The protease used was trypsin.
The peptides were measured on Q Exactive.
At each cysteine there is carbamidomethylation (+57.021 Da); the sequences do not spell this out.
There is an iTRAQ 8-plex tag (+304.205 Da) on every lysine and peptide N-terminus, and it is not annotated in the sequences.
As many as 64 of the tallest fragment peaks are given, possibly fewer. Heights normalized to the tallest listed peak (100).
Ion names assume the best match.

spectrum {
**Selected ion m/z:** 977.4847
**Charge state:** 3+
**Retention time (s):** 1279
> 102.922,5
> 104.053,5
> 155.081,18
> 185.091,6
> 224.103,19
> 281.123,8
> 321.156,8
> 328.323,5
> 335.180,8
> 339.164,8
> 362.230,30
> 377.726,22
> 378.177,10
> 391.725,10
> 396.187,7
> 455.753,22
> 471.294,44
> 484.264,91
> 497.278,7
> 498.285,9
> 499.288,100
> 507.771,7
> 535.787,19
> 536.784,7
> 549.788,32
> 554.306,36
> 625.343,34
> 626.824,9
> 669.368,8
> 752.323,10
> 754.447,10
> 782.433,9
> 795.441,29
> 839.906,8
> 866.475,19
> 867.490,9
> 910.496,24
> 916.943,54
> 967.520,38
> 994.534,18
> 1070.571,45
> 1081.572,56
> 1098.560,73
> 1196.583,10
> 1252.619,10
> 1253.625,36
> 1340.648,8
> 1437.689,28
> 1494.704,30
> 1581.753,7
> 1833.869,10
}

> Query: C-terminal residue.
It is arginine (R).

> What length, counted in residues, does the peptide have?
Number of residues: 30.

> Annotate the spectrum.
497.28: y5, 554.31: y6, 625.34: y7, 795.44: y9, 866.48: y10, 994.53: y12, 1081.57: y13, 1196.58: y14, 1253.63: y15, 1340.65: y16, 1437.69: y17, 1494.70: y18, 1581.75: y19, 839.91: y20^2, 916.94: y22^2, 362.23: b1, 499.29: b2, 669.37: b4, 335.18: b4^2, 782.43: b5, 391.73: b5^2, 910.50: b6, 455.75: b6^2, 967.52: b7, 484.26: b7^2, 1098.56: b8, 549.79: b8^2, 1252.62: b10, 626.82: b10^2, 471.29: a2, 754.45: a5, 1070.57: a8, 155.08: int PG, 185.09: int PS, 339.16: int PGPS, 396.19: int PGPSG, 104.05: immonium M

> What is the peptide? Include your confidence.
  GHP(ox)GLQGMPGPSGPSGDSGAAGIAGPAGPR, probability 99%